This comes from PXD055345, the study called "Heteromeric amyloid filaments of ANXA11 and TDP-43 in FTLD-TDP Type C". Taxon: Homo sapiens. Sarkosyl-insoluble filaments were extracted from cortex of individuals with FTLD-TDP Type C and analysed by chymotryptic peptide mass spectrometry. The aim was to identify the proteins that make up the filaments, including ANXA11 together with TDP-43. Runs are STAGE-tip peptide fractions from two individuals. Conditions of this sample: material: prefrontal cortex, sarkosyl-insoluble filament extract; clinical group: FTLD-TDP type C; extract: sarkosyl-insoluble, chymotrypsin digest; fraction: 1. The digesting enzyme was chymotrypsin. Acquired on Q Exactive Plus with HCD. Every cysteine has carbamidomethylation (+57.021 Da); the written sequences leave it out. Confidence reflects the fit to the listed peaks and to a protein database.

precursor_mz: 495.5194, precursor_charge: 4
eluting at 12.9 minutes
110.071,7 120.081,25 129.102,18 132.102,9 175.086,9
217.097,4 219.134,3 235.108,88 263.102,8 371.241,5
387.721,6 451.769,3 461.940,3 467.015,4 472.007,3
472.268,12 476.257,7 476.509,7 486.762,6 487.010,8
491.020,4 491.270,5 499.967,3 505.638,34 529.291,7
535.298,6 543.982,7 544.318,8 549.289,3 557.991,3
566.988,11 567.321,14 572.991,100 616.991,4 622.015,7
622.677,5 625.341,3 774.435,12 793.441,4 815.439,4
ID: DFSDAREKKKPKKDSSL
Reliability: 99%
Mods: none; Monoisotopic mass: 1978.0484 Da; Intensity explained: 67%; Source protein: Ryanodine receptor 2 (RYR2, Q92736)
Ion assignments: 132.102 is y1 | 219.134 is y2 | 549.289 is y5 | 774.435 is y7 | 387.721 is y7++ | 451.769 is y8++ | 505.638 is y13+++ | 543.982 is y14+++ | 572.991 is y15+++ | 622.015 is y16+++ | 263.102 is b2 | 235.108 is a2 | 491.020 is parent-H2O++++ | 120.081 is Imm-F | 491.270 is parent-H2O++++ 13C | 544.318 is y14+++ 13C